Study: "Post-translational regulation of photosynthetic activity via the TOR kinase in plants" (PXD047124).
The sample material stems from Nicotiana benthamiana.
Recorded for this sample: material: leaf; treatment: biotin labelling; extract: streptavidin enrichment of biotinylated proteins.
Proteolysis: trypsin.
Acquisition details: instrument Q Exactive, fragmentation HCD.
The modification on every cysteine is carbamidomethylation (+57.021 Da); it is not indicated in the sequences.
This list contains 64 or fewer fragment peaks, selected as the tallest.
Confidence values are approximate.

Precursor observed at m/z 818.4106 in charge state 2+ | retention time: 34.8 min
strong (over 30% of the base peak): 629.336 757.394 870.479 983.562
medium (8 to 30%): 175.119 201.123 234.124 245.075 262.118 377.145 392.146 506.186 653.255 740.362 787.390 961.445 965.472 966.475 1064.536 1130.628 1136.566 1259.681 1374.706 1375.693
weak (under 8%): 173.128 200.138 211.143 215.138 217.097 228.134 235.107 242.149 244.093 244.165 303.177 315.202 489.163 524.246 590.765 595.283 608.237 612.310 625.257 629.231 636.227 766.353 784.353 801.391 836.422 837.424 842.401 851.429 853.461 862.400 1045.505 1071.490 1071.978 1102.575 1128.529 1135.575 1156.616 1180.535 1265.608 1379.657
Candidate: NFDEFILQPQTQR
Match probability: 99%
Competing matches: none
Matched intensity: 64% | Cleavages seen: 9 of 12 | Measured neutral mass: 1634.807 Da
Assignments:
y(1) 175.119
a(2) 234.124
int. LQ 242.149
int. DE 245.075
b(2) 262.118
y(2) 303.177
b(3) 377.145
int. FDE 392.146
b(4)-NH3 489.163
b(4) 506.186
y(5)-NH3 612.310
a(5) 625.257
y(5) 629.336
b(5)-NH3 636.227
b(5) 653.255
y(6)-NH3 740.362
y(6) 757.394
b(7)-NH3 862.400
y(7) 870.479
y(8) 983.562
y(9) 1130.628
y(10) 1259.681
y(11) 1374.706